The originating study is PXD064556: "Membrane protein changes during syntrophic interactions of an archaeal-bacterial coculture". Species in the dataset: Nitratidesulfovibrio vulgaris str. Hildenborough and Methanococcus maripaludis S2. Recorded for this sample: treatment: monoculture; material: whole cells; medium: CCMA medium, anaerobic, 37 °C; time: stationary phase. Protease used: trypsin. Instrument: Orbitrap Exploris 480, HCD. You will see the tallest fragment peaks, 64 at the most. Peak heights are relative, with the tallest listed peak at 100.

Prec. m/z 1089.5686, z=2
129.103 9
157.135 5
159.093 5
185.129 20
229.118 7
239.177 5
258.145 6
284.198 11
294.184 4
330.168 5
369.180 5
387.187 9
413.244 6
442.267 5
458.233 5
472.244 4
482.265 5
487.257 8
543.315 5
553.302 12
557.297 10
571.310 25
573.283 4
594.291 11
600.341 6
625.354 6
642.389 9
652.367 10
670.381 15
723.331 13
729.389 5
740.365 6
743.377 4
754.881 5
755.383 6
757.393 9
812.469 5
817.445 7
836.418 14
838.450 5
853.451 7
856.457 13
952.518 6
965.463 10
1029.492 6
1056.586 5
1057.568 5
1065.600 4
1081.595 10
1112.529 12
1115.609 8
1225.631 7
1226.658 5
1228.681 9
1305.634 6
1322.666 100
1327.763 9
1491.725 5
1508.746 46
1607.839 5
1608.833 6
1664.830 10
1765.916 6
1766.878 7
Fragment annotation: 294.18 -> y2 +FK, 594.29 -> y5 +NGE, 723.33 -> y6 +E, 836.42 -> y7 +I, 965.46 -> y8 +E, 1112.53 -> y9 +F, 1225.63 -> y10 +L, 1322.67 -> y11 +P, 1508.75 -> y12 +W, 754.88 -> y12 2+, 1607.84 -> y13 +V, 1664.83 -> y14 +G, 185.13 -> b2 +LA, 284.20 -> b3 +V, 413.24 -> b4 +E, 571.31 -> b6 +TG, 670.38 -> b7 +V, 856.46 -> b8 +W, 129.10 -> y1-H2O, 1305.63 -> y11-NH3, 1491.73 -> y12-NH3, 553.30 -> b6-H2O, 652.37 -> b7-H2O, 838.45 -> b8-H2O, 157.14 -> a2, 543.32 -> a6, 229.12 -> VE internal, 258.15 -> TGV internal, 330.17 -> VET internal, 387.19 -> VETG internal, 487.26 -> PLFE internal, 600.34 -> PLFEI internal, 729.39 -> PLFEIE internal, 159.09 -> imm W, 755.38 -> y12 2+ isotope, 1608.83 -> y13 isotope
ID: LAVETGVWPLFEIENGEFK (prob. 99%)
Modified residues: none | Elemental formula: C103H152N22O30 | Calculated mass: 2177.1045 Da | Share of listed intensity explained: 72% | Cleavages seen: 14 of 18 | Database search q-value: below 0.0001 | Protein's organism: Methanococcus maripaludis | Measured neutral mass: 2177.123 Da | Residues whose order the peaks leave open: L1-A2, N15-E17, F18-K19